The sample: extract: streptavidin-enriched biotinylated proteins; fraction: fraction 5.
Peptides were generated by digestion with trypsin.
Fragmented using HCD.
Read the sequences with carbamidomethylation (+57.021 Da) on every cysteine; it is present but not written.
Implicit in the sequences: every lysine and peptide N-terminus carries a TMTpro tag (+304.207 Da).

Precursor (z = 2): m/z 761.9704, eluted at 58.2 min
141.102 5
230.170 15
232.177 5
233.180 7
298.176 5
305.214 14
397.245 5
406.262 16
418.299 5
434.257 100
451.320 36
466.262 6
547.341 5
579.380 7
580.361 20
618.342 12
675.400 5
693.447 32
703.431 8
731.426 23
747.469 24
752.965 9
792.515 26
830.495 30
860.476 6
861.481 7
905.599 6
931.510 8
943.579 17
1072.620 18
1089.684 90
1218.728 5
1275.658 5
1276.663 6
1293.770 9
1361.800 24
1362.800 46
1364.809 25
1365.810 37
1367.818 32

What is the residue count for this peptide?
The peptide is 8 residues long.

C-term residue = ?
It is lysine (K).

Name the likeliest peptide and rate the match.
EPSIVLEK
Probability correct: 0.99

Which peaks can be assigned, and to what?
298.176	internal PSI
305.214	cleaved tag
397.245	internal PSIV
406.262	a(1)
434.257	b(1)
451.320	y(1)
580.361	y(2)
618.342	b(3)
693.447	y(3)
703.431	a(4)
731.426	b(4)
752.965	prec-H2O++
792.515	y(4)
830.495	b(5)
905.599	y(5)
943.579	b(6)
1072.620	b(7)
1089.684	y(7)

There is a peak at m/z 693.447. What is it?
The ion y(3) gives the peak at m/z 693.447; it corresponds to the last 3 residues (LEK), charge 1+.